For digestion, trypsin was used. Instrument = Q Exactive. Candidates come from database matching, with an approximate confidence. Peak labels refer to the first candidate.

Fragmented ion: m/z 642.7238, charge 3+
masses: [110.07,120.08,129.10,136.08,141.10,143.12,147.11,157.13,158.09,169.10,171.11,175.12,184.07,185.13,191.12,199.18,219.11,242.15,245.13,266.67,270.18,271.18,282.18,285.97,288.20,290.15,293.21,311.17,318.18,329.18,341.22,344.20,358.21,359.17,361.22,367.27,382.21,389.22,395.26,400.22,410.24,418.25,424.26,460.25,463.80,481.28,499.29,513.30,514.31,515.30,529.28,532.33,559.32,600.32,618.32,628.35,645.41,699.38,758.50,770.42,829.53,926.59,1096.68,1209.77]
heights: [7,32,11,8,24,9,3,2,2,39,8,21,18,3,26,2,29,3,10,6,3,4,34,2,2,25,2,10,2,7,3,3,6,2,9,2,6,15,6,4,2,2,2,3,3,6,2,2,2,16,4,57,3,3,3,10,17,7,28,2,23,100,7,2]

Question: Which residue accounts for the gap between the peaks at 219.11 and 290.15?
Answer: The residue matching the gap of 71.04 is alanine (A), residue mass 71.04.

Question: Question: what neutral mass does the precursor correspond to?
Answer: M = (m/z − 1.00728) × 3 = 1925.150 Da.

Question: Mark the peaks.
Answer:
175.12 y(1)
288.20 y(2)
532.33 y(4)
266.67 y(4)^2
645.41 y(5)
758.50 y(6)
829.53 y(7)
926.59 y(8)
463.80 y(8)^2
1096.68 y(10)
1209.77 y(11)
219.11 b(2)
290.15 b(3)
389.22 b(4)
559.32 b(6)
158.09 y(1)-17
271.18 y(2)-17
418.25 y(3)-17
515.30 y(4)-17
628.35 b(7)-18
699.38 b(8)-18
191.12 a(2)
361.22 a(4)
141.10 internal-PA-28
143.12 internal-AV-28
157.13 internal-AL-28
169.10 internal-PA
171.11 internal-AV
185.13 internal-AL
242.15 internal-ALG
245.13 internal-PF
270.18 internal-AVV
282.18 internal-IPA
318.18 internal-FAV
329.18 internal-VASA
341.22 internal-AVVA
358.21 internal-LPF
395.26 internal-IPAL
120.08 immonium F

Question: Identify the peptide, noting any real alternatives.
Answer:
1. AFAVVASALGIPALLPFLR - very high

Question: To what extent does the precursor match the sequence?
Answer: Referenced to the computed m/z of 642.7240, the error is -0.3 ppm.

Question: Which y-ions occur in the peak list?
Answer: y1, y2, y4, y5, y6, y7, y8, y10 and y11.

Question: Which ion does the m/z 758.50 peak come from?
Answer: m/z 758.50 is y(6): the last 6 residues (LLPFLR), charge 1+.

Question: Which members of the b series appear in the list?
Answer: b2, b3, b4 and b6.